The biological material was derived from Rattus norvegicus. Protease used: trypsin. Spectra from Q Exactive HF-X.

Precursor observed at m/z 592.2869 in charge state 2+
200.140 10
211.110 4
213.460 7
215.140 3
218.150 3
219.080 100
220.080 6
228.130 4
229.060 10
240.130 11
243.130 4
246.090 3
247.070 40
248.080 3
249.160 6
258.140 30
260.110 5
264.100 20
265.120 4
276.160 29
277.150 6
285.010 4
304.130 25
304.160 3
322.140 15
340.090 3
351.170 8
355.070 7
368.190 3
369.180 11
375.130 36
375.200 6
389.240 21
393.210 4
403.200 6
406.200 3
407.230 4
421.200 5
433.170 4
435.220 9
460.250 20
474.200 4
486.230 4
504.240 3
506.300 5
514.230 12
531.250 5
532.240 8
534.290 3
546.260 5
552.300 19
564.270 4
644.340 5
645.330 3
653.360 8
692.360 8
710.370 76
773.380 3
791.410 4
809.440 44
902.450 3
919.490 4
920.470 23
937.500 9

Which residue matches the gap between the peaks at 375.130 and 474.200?
That is a gap of 99.070, so it matches valine (V) (residue mass 99.068).

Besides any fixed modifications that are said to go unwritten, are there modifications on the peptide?
None.

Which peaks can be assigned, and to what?
219.080 = a2, 710.370 = y6, 809.440 = y7, 247.070 = b2, 375.130 = b3, 258.140 = y2-H2O, 276.160 = y2, 304.130 = internal GTY-H2O, 920.470 = y8-NH3, 389.240 = y3, 460.250 = y8-H2O++, 552.300 = y4, 322.140 = internal GTY, 229.060 = b2-H2O, 937.500 = y8, 435.220 = internal GTYI, 692.360 = y6-H2O, 653.360 = y5, 265.120 = internal TY, 919.490 = y8-H2O, 474.200 = b4, 406.200 = internal YIE, 534.290 = y4-H2O

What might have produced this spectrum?
DMQVGTYIEK (0.99)

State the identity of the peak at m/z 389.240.
Ion: y3. m/z: 389.240. Corresponds to the last 3 residues (IEK), charge 1+.

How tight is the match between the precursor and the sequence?
Calculated m/z 592.2868 implies an error of +0.1 ppm.

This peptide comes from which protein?
NADH-ubiquinone oxidoreductase 75 kDa subunit, mitochondrial (Ndufs1, Q66HF1), residues 203 to 212.

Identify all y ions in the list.
y2, y3, y4, y5, y6, y7 and y8.